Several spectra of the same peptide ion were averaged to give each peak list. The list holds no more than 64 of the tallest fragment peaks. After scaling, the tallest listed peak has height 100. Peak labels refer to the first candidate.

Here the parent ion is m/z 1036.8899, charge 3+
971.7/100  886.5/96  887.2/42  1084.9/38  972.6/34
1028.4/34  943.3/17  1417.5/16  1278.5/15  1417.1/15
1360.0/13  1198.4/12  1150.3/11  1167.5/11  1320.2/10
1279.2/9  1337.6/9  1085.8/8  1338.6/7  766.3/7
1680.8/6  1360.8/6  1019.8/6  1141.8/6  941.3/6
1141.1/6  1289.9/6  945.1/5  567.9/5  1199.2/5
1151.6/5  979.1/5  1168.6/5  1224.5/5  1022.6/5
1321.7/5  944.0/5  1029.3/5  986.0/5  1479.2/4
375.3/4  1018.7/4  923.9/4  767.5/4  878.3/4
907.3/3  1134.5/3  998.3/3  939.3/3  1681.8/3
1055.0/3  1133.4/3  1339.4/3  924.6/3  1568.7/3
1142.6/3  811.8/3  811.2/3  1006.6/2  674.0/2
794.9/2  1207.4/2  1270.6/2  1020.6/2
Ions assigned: 375.3 [y(3)], 766.3 [y(6)], 1134.5 [y(9)], 567.9 [y(9)++], 674.0 [y(11)++], 886.5 [y(15)++], 943.3 [y(16)++], 971.7 [y(17)++], 1028.4 [y(18)++], 1084.9 [y(19)++], 1141.1 [y(20)++], 1198.4 [y(21)++], 1278.5 [y(22)++], 1360.0 [y(23)++], 1417.1 [y(24)++], 941.3 [b(7)], 1167.5 [b(9)], 1224.5 [b(10)], 1337.6 [b(11)], 811.2 [b(6)-NH3], 1150.3 [b(9)-NH3], 1417.5 [b(12)-NH3], 1168.6 [b(9) 13C], 1338.6 [b(11) 13C]
Peptide matches:
1) YINYC(cam)NLILGIPSLQLVRPDIYDSIR - 0.99
Molecular formula: C142H226N36O40S; Matched intensity: 65%; Bonds covered: 14 of 25; Taxon: Schizosaccharomyces pombe; Order not fixed by the main ion series: Y1-I2, P12-Q15, L16-V17, R18-D20, I21-D23, S24-R26

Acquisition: The origin of the sample is Schizosaccharomyces pombe. The technique used to fragment the peptides was CID. Fragments were measured at unit resolution, so match them within 0.5 m/z.